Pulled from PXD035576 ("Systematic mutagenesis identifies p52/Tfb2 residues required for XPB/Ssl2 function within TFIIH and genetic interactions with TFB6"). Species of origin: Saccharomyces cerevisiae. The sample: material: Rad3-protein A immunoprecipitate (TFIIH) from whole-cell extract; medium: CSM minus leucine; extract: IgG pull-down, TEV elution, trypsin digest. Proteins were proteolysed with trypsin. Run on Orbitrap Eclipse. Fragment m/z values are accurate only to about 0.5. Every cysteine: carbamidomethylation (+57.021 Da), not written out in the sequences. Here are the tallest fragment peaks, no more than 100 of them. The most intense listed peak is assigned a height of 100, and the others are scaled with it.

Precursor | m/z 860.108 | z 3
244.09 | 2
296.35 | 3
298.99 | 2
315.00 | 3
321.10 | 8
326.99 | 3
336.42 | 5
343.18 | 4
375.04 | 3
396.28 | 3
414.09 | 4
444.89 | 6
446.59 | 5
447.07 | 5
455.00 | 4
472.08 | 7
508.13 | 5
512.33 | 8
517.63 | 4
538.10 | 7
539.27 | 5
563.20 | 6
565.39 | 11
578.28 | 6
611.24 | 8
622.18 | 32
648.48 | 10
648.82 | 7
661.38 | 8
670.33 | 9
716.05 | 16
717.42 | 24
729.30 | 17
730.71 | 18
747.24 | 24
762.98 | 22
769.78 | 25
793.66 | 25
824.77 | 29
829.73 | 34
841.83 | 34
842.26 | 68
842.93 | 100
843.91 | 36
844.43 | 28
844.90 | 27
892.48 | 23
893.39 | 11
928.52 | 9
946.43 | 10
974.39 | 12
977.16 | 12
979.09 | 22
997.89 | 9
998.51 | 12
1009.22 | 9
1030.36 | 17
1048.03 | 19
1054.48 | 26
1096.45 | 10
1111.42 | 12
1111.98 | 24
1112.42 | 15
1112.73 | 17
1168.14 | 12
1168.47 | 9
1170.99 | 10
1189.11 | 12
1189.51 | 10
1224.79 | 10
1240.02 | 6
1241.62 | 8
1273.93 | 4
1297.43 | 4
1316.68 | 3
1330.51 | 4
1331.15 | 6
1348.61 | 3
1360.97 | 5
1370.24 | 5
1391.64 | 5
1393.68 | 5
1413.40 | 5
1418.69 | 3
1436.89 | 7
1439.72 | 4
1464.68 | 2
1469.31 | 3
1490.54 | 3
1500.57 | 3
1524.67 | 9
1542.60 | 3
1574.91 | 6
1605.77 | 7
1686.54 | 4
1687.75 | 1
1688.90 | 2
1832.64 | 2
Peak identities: 244.09 -> b2 | 472.08 -> b4 | 611.24 -> y5 | 670.33 -> a6 | 730.71 -> b13^2+ or y13^2+ | 892.48 -> y8 or b16^2+ | 1054.48 -> y19^2+ | 1111.98 -> y20^2+ | 1168.14 -> y21^2+
Top hit: NELDPEADSFDKVILPIASMFVK (confidence 90%)
Mods: none; Cleavages seen: 4 of 22; Source protein: SWI5-dependent HO expression protein 2 (SHE2, P36068); Location: 83-105